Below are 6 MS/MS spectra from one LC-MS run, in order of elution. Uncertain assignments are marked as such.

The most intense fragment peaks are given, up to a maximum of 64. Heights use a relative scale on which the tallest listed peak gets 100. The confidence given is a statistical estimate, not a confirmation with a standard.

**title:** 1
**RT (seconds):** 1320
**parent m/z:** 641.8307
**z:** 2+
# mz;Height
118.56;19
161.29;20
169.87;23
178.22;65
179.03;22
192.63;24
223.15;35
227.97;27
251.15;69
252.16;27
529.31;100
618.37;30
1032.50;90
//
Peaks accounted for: 529.31 = y4, 1032.50 = y8, 251.15 = b2, 223.15 = a2
Sequence: HLMEKDPEKR
Match probability: 60%

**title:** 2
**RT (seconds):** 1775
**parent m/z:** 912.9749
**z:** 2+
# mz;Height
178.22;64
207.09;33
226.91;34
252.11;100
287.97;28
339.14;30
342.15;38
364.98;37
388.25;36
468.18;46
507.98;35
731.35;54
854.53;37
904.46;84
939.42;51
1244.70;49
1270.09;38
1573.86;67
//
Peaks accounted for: 252.11 = b2, 904.46 = parent-NH3++, 939.42 = b8, 468.18 = b4, 388.25 = y3, 339.14 = b3
Sequence: HNSELETQKEQIQLK
Match probability: 90%
Molecular formula: C77H129N23O28
Monoisotopic mass: 1823.9377 Da
Matched intensity: 40%
Taxon: Homo sapiens

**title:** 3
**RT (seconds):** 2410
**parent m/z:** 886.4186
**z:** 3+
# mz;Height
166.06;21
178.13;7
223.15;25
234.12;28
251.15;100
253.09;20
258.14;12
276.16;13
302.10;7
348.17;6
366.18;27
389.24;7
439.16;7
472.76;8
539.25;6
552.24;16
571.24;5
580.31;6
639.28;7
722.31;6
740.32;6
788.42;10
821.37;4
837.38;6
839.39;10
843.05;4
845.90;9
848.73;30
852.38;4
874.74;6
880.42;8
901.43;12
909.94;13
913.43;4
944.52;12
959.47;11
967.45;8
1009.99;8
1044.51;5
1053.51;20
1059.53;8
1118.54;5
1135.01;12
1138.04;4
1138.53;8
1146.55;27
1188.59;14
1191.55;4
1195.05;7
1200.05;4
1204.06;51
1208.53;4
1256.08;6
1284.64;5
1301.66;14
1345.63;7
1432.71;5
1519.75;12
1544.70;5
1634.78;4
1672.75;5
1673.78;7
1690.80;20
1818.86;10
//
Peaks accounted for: 251.15 = b2, 1204.06 = y22++, 848.73 = y23+++, 366.18 = b3, 1146.55 = y21++, 223.15 = a2, 1690.80 = y15, 1053.51 = y19++, 253.09 = int HD, 552.24 = b5, 1301.66 = y11, 1188.59 = y10, 909.94 = y16++, 276.16 = y2, 1519.75 = y13, 944.52 = y8, 1135.01 = b21++, 901.43 = y16-NH3++, 258.14 = y2-H2O, 959.47 = y17++, 1818.86 = y16, 788.42 = y7, 839.39 = b8, 845.90 = y15++, 880.42 = parent-H2O+++, 1009.99 = y18++, 967.45 = b9, 472.76 = y8++, 1059.53 = y9, 1673.78 = y15-NH3, 302.10 = int DGE, 1195.05 = y22-H2O++, 389.24 = y3, 639.28 = b6, 439.16 = int HDGE, 740.32 = b7, 348.17 = b3-H2O, 722.31 = b7-H2O, 1256.08 = b23++, 1284.64 = y11-NH3, 1432.71 = y12, 1044.51 = y19-H2O++, 1208.53 = b12-NH3, 821.37 = b8-H2O, 1191.55 = b22++, 1138.04 = y21-NH3++
Sequence: LHDGESTVQGNSMLEDRPTSNLEK
Match probability: 99%
Molecular formula: C108H177N33O43S
Monoisotopic mass: 2656.2399 Da
Matched intensity: 82%
Taxon: Homo sapiens

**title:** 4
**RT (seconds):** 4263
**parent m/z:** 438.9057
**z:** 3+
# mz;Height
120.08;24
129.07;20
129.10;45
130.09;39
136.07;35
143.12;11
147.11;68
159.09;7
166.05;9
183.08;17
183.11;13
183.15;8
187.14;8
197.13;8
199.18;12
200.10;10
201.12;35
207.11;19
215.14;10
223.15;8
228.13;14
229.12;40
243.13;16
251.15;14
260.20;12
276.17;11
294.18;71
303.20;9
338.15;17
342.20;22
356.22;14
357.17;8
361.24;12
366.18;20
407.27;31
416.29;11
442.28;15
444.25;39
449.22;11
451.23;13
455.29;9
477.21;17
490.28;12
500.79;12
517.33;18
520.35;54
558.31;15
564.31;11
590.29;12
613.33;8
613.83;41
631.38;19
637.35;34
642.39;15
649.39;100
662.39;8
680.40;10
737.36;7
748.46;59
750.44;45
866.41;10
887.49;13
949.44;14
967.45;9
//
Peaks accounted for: 147.11 = y1, 750.44 = y6, 129.10 = y1-H2O, 613.83 = y10-NH3++, 130.09 = y1-NH3, 444.25 = y7++, 637.35 = y5, 120.08 = Imm-F, 366.18 = int DLH, 183.08 = b2-NH3, 558.31 = y9++, 887.49 = y7, 260.20 = y2, 361.24 = y3, 500.79 = y8++, 490.28 = y4, 200.10 = b2, 613.33 = y10-H2O++, 357.17 = int QDL
Sequence: AQDLHLFETLK
Match probability: 99%
Molecular formula: C60H95N15O18
Monoisotopic mass: 1313.6980 Da
Matched intensity: 35%
Taxon: Homo sapiens

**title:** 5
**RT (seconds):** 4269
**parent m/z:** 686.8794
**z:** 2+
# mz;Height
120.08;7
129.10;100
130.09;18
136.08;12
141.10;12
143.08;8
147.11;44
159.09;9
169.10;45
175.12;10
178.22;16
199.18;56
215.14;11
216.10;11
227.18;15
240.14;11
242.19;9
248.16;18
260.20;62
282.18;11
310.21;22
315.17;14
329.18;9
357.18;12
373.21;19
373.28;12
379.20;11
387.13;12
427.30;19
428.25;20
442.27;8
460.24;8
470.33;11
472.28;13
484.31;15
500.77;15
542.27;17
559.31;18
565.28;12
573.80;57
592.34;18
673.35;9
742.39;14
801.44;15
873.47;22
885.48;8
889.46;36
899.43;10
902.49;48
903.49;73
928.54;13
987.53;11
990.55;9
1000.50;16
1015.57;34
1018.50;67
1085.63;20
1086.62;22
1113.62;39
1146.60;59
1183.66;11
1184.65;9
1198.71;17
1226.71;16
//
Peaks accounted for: 129.10 = y1-H2O, 1018.50 = y8, 1146.60 = y9, 573.80 = y9++, 199.18 = a2, 147.11 = y1, 889.46 = y7, 130.09 = y1-NH3, 248.16 = y2, 542.27 = y4, 1000.50 = y8-H2O, 227.18 = b2, 484.31 = b4, 742.39 = y6, 565.28 = y9-NH3++, 136.08 = Imm-Y, 379.20 = y3, 120.08 = Imm-F
Sequence: LIKEFSIYMTK
Match probability: 99%
Molecular formula: C65H105N13O17S
Monoisotopic mass: 1371.7472 Da
Matched intensity: 41%
Taxon: Homo sapiens

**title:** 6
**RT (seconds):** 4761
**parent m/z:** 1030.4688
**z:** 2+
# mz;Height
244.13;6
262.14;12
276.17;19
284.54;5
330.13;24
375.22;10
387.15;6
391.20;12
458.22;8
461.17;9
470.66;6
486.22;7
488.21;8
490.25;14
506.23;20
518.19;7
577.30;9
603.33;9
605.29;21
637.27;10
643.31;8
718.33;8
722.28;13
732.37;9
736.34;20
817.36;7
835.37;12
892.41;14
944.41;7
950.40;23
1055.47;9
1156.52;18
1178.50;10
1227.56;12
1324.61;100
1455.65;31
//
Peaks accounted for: 1324.61 = y11, 1455.65 = y12, 330.13 = int DDV, 605.29 = b5, 506.23 = b4, 736.34 = b6, 276.17 = b2, 1156.52 = y9, 892.41 = y7, 490.25 = y4, 722.28 = int PATYC[Carbamidomethyl]E, 391.20 = b3, 1227.56 = y10, 262.14 = y2, 835.37 = y14++, 375.22 = y3, 577.30 = a5, 603.33 = y5, 461.17 = int DDVM, 732.37 = y6, 1055.47 = y8, 458.22 = int KDDV, 718.33 = b6-H2O, 488.21 = b4-H2O, 518.19 = int C[Carbamidomethyl]EID, 244.13 = y2-H2O
Sequence: FKDDVMPATYC[Carbamidomethyl]EIDLDK
Match probability: 99%
Molecular formula: C90H138N20O31S2
Monoisotopic mass: 2058.9278 Da
Matched intensity: 83%
Taxon: Homo sapiens

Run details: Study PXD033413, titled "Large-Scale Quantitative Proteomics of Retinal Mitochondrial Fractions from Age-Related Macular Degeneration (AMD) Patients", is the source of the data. Taxon: Homo sapiens. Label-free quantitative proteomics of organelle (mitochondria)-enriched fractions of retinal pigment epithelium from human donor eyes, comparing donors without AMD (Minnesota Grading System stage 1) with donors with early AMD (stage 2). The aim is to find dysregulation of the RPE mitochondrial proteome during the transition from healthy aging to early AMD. The sample: material: retinal pigment epithelium, organelle-enriched fraction; clinical group: no AMD (Minnesota Grading System stage 1). Peptides were generated by digestion with trypsin. The data come from Orbitrap Fusion Lumos.